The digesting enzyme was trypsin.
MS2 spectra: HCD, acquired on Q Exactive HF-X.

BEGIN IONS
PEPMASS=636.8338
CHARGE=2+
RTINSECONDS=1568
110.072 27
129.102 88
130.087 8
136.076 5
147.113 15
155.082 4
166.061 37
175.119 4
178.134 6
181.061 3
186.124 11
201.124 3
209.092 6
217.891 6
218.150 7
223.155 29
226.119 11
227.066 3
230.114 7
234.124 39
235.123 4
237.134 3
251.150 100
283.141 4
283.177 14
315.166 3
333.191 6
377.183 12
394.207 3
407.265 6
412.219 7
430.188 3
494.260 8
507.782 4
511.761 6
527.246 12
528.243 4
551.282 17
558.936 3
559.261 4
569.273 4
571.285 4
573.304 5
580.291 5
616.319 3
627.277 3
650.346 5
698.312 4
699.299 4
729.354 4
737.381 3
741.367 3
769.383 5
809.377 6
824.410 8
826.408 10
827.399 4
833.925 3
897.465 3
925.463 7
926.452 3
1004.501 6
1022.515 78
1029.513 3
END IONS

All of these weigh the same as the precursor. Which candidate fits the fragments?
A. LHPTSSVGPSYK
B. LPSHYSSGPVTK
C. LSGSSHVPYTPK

LHPTSSVGPSYK, option A. Matched b and y fragment ions: 11 for A, 3 for B and 5 for C.

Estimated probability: 99%
Peaks accounted for:
mz,ion
147.11,y1
494.26,y4
551.28,y5
650.35,y6
737.38,y7
824.41,y8
925.46,y9
1022.52,y10
511.76,y10++
580.29,y11++
251.15,b2
129.10,y1-H2O
130.09,y1-NH3
1004.50,y10-H2O
571.29,y11-H2O++
223.16,a2
155.08,int GP
110.07,immonium H
136.08,immonium Y